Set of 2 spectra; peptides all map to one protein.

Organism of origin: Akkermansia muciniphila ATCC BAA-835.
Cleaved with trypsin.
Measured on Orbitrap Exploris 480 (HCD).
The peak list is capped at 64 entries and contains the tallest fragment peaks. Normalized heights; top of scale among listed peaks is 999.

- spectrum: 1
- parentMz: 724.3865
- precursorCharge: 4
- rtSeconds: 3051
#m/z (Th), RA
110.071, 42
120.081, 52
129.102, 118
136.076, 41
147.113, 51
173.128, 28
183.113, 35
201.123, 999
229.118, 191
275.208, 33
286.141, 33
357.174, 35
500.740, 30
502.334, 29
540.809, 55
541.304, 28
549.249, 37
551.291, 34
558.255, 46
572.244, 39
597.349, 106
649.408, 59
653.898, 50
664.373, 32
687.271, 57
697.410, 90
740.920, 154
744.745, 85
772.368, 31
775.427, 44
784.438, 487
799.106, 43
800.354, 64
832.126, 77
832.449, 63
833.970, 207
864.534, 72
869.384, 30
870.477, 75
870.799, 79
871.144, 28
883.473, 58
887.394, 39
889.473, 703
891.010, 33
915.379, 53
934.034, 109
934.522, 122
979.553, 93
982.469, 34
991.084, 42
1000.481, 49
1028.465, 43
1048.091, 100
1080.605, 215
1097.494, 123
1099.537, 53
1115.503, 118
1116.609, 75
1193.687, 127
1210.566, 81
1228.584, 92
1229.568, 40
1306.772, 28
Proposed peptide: DLGDVYHDISLVSSSLLTDSKFGGLKK
Confidence in the match: confident, 99%
Peak labels: H immonium at 110.071 | F immonium at 120.081 | y1-H2O at 129.102 | Y immonium at 136.076 | y1 at 147.113 | a2 at 201.123 | b2 at 229.118 | y2 at 275.208 | b3 at 286.141 | y5 at 502.334 | y10++ at 540.809 | b10-H2O++ at 549.249 | b10++ at 558.255 | y11++ at 597.349 | y6 at 649.408 | y12++ at 653.898 | y13++ at 697.410 | y14++ at 740.920 | y21+++ at 744.745 | a7 at 772.368 | y15-H2O++ at 775.427 | y15++ at 784.438 | y22+++ at 799.106 | b7 at 800.354 | y23+++ at 832.126 | y16++ at 833.970 | y8 at 864.534 | y24+++ at 870.477 | a8 at 887.394 | y25+++ at 889.473 | b8 at 915.379 | y18++ at 934.034 | y9 at 979.553 | a9 at 1000.481 | b9 at 1028.465 | y20++ at 1048.091 | y10 at 1080.605 | b10-H2O at 1097.494 | b10 at 1115.503 | y21++ at 1116.609 | y11 at 1193.687 | b11-H2O at 1210.566 | b11 at 1228.584 | y12 at 1306.772

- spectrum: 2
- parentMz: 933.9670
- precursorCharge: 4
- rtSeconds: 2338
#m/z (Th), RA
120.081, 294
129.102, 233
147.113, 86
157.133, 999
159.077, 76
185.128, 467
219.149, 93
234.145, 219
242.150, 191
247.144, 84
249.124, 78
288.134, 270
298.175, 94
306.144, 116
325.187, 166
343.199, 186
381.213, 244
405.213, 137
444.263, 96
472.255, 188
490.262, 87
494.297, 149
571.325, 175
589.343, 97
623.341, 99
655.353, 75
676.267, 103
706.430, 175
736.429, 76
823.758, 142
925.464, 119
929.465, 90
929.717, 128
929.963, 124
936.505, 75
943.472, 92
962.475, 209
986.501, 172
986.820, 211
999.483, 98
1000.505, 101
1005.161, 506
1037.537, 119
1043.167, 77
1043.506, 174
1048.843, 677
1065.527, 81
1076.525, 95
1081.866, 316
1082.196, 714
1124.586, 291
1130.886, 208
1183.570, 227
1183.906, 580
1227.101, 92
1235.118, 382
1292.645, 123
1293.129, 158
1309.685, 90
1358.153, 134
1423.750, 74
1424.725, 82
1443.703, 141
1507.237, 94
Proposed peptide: ALGTFVMGAGLMDPNKMNSSSSLNGKSTAEIEIFSK
Confidence in the match: confident, 99%
Peak labels: F immonium at 120.081 | y1-H2O at 129.102 | y1 at 147.113 | a2 at 157.133 | int GT at 159.077 | b2 at 185.128 | int FV-CO at 219.149 | y2 at 234.145 | b3 at 242.150 | int FV at 247.144 | int TF at 249.124 | int GTF-H2O at 288.134 | int GTF at 306.144 | b4-H2O at 325.187 | b4 at 343.199 | y3 at 381.213 | int GTFV at 405.213 | b5-H2O at 472.255 | b5 at 490.262 | y4 at 494.297 | b6-H2O at 571.325 | b6 at 589.343 | y5 at 623.341 | y12++ at 655.353 | y6 at 736.429 | y23+++ at 823.758 | p-H2O++++ at 929.465 | p-NH3++++ at 929.717 | p-NH3++++ isotope at 929.963 | y8 at 936.505 | y26+++ at 943.472 | y27+++ at 962.475 | y29+++ at 1005.161 | y30+++ at 1048.843 | y20++ at 1065.527 | y31+++ at 1081.866 | y31+++ isotope at 1082.196 | y10 at 1124.586 | y32+++ at 1130.886 | y34+++ at 1183.570 | y34+++ isotope at 1183.906 | y23++ at 1235.118 | y24++ at 1292.645 | y12 at 1309.685 | y25++ at 1358.153 | y13 at 1423.750 | y29++ at 1507.237

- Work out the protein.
  Verru_Chthon cassette protein A (Amuc_0172, B2ULX2).

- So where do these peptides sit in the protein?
  DLGDVYHDISLVSSSLLTDSKFGGLKK (299-325), ALGTFVMGAGLMDPNKMNSSSSLNGKSTAEIEIFSK (672-707).

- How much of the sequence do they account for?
  That is 63 of 1299 residues, so 5%.